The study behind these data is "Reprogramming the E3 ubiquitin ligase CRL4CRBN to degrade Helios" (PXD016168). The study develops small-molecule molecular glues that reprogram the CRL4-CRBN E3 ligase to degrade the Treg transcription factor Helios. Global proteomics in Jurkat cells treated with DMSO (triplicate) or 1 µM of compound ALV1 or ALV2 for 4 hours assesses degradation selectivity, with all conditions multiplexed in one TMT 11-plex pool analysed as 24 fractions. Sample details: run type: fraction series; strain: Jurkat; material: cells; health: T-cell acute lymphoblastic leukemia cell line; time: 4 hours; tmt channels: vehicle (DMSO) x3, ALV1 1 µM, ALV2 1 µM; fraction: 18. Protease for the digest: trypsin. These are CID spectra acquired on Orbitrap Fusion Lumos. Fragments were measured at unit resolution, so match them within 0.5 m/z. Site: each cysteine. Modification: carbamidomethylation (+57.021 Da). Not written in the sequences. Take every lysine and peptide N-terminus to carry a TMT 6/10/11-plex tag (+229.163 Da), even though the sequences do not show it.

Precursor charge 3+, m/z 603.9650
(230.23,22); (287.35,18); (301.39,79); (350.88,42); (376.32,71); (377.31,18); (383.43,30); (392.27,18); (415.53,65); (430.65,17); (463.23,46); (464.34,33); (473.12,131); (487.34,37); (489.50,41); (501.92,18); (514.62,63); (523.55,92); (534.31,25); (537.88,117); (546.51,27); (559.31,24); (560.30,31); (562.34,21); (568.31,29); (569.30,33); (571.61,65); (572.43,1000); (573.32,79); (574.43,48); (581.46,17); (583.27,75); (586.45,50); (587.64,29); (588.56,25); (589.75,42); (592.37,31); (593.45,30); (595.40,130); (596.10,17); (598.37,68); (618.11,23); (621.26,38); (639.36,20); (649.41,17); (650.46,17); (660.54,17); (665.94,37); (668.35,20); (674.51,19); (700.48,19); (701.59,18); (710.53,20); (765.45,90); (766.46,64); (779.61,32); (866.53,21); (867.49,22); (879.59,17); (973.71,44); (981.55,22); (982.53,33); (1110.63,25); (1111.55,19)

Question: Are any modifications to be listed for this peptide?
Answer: No.

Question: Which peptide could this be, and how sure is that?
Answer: SFHVEDTPVCFSR
Confidence: 99%

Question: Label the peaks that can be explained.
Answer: y6^2 at 383.43, b6^2 at 473.12, b7^2 at 523.55, y4 at 569.30, b3-H2O at 583.27, y5 at 668.35, y6 at 765.45, y7 at 866.53, y8 at 981.55, y9 at 1110.63, y9 13C at 1111.55

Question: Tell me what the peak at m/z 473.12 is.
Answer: m/z 473.12 is b6^2: the first 6 residues (SFHVED), charge 2+.

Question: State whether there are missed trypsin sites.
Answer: None.